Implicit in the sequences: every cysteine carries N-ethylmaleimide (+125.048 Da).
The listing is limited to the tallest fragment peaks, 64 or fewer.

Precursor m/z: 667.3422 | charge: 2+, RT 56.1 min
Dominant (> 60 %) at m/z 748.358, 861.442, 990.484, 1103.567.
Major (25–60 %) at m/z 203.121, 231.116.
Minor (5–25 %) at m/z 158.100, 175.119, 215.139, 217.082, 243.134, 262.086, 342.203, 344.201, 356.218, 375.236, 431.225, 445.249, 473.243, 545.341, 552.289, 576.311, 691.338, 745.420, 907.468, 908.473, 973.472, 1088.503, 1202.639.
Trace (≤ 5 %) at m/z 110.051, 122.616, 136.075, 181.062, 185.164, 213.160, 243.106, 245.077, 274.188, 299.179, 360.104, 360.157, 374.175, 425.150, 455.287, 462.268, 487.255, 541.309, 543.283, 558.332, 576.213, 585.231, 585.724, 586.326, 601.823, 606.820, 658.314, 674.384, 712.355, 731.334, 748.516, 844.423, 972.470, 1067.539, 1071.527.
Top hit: MVLELGDNSTVR, 0.99
Elemental formula: C55H96N16O20S
Calculated mass: 1332.6708 Da
Precursor mass error: -0.7 ppm
Explained intensity: 83%
Backbone bonds with an ion: 11 of 11
Neutral mass: 1332.670 Da
Order not shown by the fragments: none
Labelled peaks: 175.12 is y1, 274.19 is y2, 375.24 is y3, 462.27 is y4, 576.31 is y5, 691.34 is y6, 748.36 is y7, 861.44 is y8, 431.23 is y8^2, 990.48 is y9, 1103.57 is y10, 552.29 is y10^2, 1202.64 is y11, 601.82 is y11^2, 231.12 is b2, 344.20 is b3, 473.24 is b4, 586.33 is b5, 731.33 is y7-NH3, 844.42 is y8-NH3, 972.47 is y9-H2O, 543.28 is y10-H2O^2, 203.12 is a2, 445.25 is a4, 558.33 is a5, 185.16 is internal-VL-CO, 213.16 is internal-VL, 215.14 is internal-LE-CO, 243.13 is internal-LE, 342.20 is internal-VLE, 356.22 is internal-LEL, 455.29 is internal-VLEL
Likely co-fragmented peptide: DEDCAEGISIR, 2+, precursor 666.79. Ions: 245.08 is b2, 360.10 is b3, 545.34 is y5, 674.38 is y6, 745.42 is y7, 973.47 is y8, 1088.50 is y9

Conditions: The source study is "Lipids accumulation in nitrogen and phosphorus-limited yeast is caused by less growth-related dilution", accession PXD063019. Species in the dataset: Yarrowia lipolytica and Rhodotorula toruloides. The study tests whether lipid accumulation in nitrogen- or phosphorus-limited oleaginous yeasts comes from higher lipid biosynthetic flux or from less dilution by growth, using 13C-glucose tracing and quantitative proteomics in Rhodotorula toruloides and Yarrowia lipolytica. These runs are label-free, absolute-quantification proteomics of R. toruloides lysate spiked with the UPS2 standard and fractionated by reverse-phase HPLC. Conditions of this sample: strain: IFO0880; material: cells; method: label-free data-dependent acquisition, Orbitrap Fusion Lumos. For digestion, trypsin was used. Dissociation method: HCD.